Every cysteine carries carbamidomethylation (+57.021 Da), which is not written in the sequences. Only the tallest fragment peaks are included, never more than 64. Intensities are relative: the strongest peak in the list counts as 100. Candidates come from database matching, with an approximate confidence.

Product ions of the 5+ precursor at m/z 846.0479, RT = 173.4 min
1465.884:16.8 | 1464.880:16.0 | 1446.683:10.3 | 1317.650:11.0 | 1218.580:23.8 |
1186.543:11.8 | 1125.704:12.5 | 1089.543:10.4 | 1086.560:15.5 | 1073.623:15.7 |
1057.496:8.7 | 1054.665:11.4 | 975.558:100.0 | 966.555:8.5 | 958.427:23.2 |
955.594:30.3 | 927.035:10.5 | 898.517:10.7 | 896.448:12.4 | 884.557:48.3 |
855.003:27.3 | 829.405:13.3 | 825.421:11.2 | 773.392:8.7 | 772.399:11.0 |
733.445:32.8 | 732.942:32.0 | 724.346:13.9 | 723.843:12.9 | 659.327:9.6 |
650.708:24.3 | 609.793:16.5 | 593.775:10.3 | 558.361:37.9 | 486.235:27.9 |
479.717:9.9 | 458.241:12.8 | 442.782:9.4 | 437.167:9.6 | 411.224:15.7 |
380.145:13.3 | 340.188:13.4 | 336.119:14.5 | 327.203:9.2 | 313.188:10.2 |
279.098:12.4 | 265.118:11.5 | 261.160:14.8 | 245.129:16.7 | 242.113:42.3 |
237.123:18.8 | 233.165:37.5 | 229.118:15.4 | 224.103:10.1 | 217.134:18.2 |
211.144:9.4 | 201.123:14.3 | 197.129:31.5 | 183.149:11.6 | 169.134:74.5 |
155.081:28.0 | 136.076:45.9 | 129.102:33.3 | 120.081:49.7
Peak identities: 558.361 y5+; 884.557 y8+; 442.782 y8++; 955.594 y9+; 1054.665 y10+; 1125.704 y11+; 1464.880 y14+; 732.942 y14++; 855.003 y16++; 898.517 y17++; 927.035 y18++; 975.558 y19++; 650.708 y19+++; 1073.623 y21++; 261.160 b2+; 772.399 b6+; 1089.543 b9+; 1218.580 b10+; 609.793 b10++; 1317.650 b11+; 659.327 b11++; 1446.683 b12+; 723.843 b12++; 129.102 y1-H2O+; 966.555 y19-H2O++; 233.165 a2+; 155.081 GP internal; 169.134 VP-CO internal; 183.149 LP-CO internal; 197.129 VP internal; 201.123 VT internal; 211.144 LP internal; 217.134 PF-CO internal; 224.103 PGS-H2O internal; 229.118 EV internal; 237.123 TY-CO internal; 242.113 PGS internal; 245.129 PF internal; 265.118 TY internal; 279.098 YD internal; 313.188 KPS internal; 327.203 PTK internal; 336.119 YDG internal; 340.188 PLE internal; 380.145 TYD internal; 411.224 PLEA internal; 437.167 TYDG internal; 486.235 PGSPF internal; 120.081 imm F; 136.076 imm Y; 724.346 b12++ isotope; 733.445 y14++ isotope; 1465.884 y14+ isotope
Suggested sequence: FLPREEGPYEVEVTYDGVPVPGSPFPLEAVAPTKPSKVK
Assignment confidence: 99%
Modifications: none
Molecular formula: C197H301N45O58
Precursor mass error: +1.0 ppm
Neutral mass: 4225.203 Da

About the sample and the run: Sample species: Homo sapiens. Sample details: material: peripheral blood mononuclear cells; treatment: inflammatory stimulation; extract: nuclear proteins; method: Q Exactive LC-MS/MS. Digestion: trypsin. The fragments were produced by HCD.